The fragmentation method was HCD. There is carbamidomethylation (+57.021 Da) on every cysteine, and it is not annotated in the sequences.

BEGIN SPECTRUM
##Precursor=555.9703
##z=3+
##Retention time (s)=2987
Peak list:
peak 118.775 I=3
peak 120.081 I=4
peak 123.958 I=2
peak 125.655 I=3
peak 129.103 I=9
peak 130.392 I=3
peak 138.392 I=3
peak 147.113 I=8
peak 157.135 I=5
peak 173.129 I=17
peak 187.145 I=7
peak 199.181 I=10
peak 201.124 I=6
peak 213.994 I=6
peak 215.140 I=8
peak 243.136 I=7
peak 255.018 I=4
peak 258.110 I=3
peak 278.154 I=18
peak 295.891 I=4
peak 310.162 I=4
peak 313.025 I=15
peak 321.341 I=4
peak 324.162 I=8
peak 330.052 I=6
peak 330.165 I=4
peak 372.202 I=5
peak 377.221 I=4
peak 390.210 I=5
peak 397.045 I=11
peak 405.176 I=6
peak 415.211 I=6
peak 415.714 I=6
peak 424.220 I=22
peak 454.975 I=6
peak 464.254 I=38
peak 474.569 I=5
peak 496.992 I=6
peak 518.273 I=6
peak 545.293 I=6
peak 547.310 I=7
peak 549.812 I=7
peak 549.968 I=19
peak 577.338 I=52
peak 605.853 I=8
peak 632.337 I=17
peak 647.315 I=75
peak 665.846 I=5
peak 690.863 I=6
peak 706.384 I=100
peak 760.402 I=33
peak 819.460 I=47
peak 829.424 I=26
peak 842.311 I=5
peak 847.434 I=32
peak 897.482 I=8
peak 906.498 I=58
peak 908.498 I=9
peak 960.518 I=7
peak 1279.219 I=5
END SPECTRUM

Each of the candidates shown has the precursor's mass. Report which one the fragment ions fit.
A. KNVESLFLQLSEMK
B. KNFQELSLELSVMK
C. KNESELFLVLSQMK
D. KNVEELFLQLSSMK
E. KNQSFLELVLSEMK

Answer: B (KNFQELSLELSVMK). Matches (b and y ions) = 3 for A, 15 for B, 3 for C, 3 for D and 8 for E.

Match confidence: 0.99
Fragment matches: F immonium = 120.081; y1-18 = 129.103; y1 = 147.113; internal-LS-28 = 173.129; internal-LS = 201.124; internal-EL-28 = 215.140; internal-EL = 243.136; internal-QE = 258.110; y2 = 278.154; b5^2+ = 324.162; internal-ELS = 330.165; b3-18 = 372.202; y3 = 377.221; internal-FQE = 405.176; b7-18^2+ = 415.211; b7^2+ = 424.220; y4 = 464.254; b4 = 518.273; precursor-18^3+ = 549.968; y5 = 577.338; b5 = 647.315; y6 = 706.384; b6 = 760.402; y7 = 819.460; b7-18 = 829.424; b7 = 847.434; y8 = 906.498; b8 = 960.518